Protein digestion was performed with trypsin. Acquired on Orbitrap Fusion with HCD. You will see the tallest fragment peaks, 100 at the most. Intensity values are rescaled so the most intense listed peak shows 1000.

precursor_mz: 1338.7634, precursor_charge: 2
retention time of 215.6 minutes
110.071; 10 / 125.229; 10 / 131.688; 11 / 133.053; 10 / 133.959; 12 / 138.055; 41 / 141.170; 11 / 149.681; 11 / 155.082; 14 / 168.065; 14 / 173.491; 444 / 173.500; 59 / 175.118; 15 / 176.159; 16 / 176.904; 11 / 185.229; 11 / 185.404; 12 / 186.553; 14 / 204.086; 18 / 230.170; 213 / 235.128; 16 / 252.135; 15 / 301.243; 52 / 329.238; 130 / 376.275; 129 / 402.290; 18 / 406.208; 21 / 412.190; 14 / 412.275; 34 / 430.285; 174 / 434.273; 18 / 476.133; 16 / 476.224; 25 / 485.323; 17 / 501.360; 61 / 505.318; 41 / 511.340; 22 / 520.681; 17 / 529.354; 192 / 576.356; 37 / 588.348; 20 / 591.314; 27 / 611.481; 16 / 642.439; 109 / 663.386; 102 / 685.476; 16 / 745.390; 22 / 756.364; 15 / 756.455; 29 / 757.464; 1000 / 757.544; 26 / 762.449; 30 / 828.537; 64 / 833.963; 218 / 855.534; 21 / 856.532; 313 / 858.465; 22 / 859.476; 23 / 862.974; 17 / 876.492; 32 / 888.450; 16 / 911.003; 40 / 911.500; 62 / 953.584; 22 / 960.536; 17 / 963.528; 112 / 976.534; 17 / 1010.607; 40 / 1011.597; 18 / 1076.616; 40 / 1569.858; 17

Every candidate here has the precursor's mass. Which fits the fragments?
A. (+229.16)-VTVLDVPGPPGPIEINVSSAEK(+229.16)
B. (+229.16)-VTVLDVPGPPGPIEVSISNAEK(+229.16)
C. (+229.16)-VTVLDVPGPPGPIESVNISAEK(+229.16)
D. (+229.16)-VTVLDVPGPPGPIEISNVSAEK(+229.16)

D - (+229.16)-VTVLDVPGPPGPIEISNVSAEK(+229.16). Compare the matched b and y ions: 18 for A, 16 for B, 17 for C and 20 for D.

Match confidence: firm
Labelled peaks:
PG internal: 155.082
intact tag: 230.170
PGP internal: 252.135
a1: 301.243
b1: 329.238
y1: 376.275
a2: 402.290
PGPPG internal: 406.208
b2-H2O: 412.275
b2: 430.285
a3: 501.360
y2: 505.318
b3-H2O: 511.340
b3: 529.354
y3: 576.356
PPGPIE internal: 591.314
b4: 642.439
y4: 663.386
b5: 757.464
y5: 762.449
a6: 828.537
y14 2+: 833.963
b6: 856.532
y6-NH3: 859.476
y6: 876.492
y16 2+: 911.003
y16 2+ isotope: 911.500
b7: 953.584
y17 2+: 960.536
y7: 963.528
b8: 1010.607
y8: 1076.616
y13: 1569.858